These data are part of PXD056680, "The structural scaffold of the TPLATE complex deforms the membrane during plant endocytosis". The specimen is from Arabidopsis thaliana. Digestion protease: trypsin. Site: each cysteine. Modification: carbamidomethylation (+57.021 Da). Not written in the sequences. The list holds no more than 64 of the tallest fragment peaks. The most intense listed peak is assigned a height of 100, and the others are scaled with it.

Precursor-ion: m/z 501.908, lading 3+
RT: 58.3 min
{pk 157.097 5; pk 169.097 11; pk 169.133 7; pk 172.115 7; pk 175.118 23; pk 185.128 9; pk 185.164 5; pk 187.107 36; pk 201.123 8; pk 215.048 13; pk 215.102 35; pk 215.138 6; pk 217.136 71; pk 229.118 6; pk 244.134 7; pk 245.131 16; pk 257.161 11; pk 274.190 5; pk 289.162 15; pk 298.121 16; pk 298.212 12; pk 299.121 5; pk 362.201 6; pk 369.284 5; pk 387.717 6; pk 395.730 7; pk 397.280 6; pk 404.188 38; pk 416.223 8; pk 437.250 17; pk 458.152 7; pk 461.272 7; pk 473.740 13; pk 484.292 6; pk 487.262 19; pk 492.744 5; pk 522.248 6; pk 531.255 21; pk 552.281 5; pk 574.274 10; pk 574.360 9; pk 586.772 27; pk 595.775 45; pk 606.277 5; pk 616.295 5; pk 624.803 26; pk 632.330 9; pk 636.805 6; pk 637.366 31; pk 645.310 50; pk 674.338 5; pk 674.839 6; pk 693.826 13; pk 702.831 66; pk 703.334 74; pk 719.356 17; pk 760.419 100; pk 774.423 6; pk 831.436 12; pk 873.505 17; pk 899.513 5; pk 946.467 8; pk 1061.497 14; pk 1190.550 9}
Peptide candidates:
* VDVEDDGHSIYVR, 99%
PTMs: none; Molecular formula: C64H98N18O24; Theoretical neutral mass: 1502.7001 Da; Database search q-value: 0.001; Measured neutral mass: 1502.702 Da; Termini: one end was not made by the enzyme
Assignments:
{pk 157.097 5 none; pk 169.097 11 none; pk 169.133 7 none; pk 172.115 7 none; pk 175.118 23 y1+; pk 185.128 9 none; pk 185.164 5 none; pk 187.107 36 a2+; pk 201.123 8 internal SI; pk 215.048 13 none; pk 215.102 35 b2+; pk 215.138 6 none; pk 217.136 71 none; pk 229.118 6 internal VE; pk 244.134 7 none; pk 245.131 16 none; pk 257.161 11 y2-NH3+; pk 274.190 5 y2+; pk 289.162 15 none; pk 298.121 16 none; pk 298.212 12 none; pk 299.121 5 none; pk 362.201 6 none; pk 369.284 5 none; pk 387.717 6 y6++; pk 395.730 7 none; pk 397.280 6 none; pk 404.188 38 none; pk 416.223 8 y7++; pk 437.250 17 y3+; pk 458.152 7 none; pk 461.272 7 none; pk 473.740 13 y8++; pk 484.292 6 none; pk 487.262 19 none; pk 492.744 5 none; pk 522.248 6 y9-H2O++; pk 531.255 21 y9++; pk 552.281 5 none; pk 574.274 10 none; pk 574.360 9 none; pk 586.772 27 y10-H2O++; pk 595.775 45 y10++; pk 606.277 5 none; pk 616.295 5 none; pk 624.803 26 none; pk 632.330 9 none; pk 636.805 6 y11-NH3++; pk 637.366 31 y5+; pk 645.310 50 y11++; pk 674.338 5 none; pk 674.839 6 none; pk 693.826 13 y12-H2O++; pk 702.831 66 y12++; pk 703.334 74 y12++ M+1; pk 719.356 17 none; pk 760.419 100 none; pk 774.423 6 y6+; pk 831.436 12 y7+; pk 873.505 17 none; pk 899.513 5 none; pk 946.467 8 y8+; pk 1061.497 14 y9+; pk 1190.550 9 y10+}